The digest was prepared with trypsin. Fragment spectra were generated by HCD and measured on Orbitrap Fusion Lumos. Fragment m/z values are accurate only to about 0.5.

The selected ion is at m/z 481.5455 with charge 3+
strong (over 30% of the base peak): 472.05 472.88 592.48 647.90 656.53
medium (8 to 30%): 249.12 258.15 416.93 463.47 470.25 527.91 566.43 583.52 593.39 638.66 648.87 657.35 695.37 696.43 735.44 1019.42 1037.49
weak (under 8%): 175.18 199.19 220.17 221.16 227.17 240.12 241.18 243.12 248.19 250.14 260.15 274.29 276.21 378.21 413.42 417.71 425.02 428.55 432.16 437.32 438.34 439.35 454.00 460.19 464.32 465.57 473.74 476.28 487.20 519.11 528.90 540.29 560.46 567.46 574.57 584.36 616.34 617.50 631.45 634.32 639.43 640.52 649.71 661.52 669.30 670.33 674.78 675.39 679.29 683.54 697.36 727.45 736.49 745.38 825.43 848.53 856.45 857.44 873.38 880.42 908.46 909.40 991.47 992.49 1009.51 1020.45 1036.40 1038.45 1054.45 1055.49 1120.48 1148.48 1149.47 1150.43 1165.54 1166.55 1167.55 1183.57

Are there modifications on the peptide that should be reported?
No.

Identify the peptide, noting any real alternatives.
MQENDRETYEK - secure, 99%

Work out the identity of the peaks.
- y2-H2O, 258.15
- b2, 260.15
- y2, 276.21
- y3, 439.35
- y8++, 527.91
- y4, 540.29
- y9++, 592.48
- y10++, 656.53
- y5, 669.30
- y6, 825.43
- y8-NH3, 1037.49
- y8-NH3 M+1, 1038.45
- y8, 1054.45
- y9, 1183.57

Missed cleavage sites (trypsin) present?
1 missed: after R6.